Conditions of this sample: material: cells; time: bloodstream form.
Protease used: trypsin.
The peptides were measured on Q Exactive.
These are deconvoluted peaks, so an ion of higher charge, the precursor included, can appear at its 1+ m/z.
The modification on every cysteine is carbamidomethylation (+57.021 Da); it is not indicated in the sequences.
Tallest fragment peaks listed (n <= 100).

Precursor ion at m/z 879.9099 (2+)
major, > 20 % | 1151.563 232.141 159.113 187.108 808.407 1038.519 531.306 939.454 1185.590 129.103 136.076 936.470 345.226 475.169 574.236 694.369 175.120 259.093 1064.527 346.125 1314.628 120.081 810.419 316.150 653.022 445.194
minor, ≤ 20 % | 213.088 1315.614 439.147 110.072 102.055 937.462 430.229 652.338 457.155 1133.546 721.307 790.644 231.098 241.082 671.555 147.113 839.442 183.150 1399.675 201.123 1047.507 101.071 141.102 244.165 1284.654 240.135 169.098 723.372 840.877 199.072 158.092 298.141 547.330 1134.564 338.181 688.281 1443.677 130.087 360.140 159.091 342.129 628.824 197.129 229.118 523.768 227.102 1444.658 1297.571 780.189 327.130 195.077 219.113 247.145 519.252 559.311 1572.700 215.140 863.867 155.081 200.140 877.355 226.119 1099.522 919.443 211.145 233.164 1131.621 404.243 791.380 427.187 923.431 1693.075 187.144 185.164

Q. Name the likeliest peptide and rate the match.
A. SVEEYSQQNYWIGR
Confidence: high

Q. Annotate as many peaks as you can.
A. 101.071 (immonium Q), 102.055 (immonium E), 136.076 (immonium Y), 158.092 (y1-NH3+), 159.091 (immonium W), 159.113 (a2+), 169.098 (b2-H2O+), 175.120 (y1+), 187.108 (b2+), 201.123 (int(VE-CO)), 229.118 (int(VE)), 231.098 (int(EE-CO)), 232.141 (y2+), 241.082 (int(EE-H2O)), 259.093 (int(EE)), 298.141 (b3-H2O+), 316.150 (b3+), 345.226 (y3+), 427.187 (b4-H2O+), 445.194 (b4+), 531.306 (y4+), 694.369 (y5+), 791.380 (y6-NH3+), 808.407 (y6+), 919.443 (y7-NH3+), 936.470 (y7+), 1047.507 (y8-NH3+), 1064.527 (y8+), 1133.546 (y9-H2O+), 1151.563 (y9+), 1314.628 (y10+), 1443.677 (y11+), 1572.700 (y12+)

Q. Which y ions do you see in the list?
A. y1, y2, y3, y4, y5, y6, y7, y8, y9, y10, y11 and y12.

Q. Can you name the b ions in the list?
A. b2, b3 and b4.

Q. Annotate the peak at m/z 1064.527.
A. m/z 1064.527 is due to y8+, that is, the last 8 residues (QQNYWIGR), charge 1+.

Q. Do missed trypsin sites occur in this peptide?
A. No missed cleavages.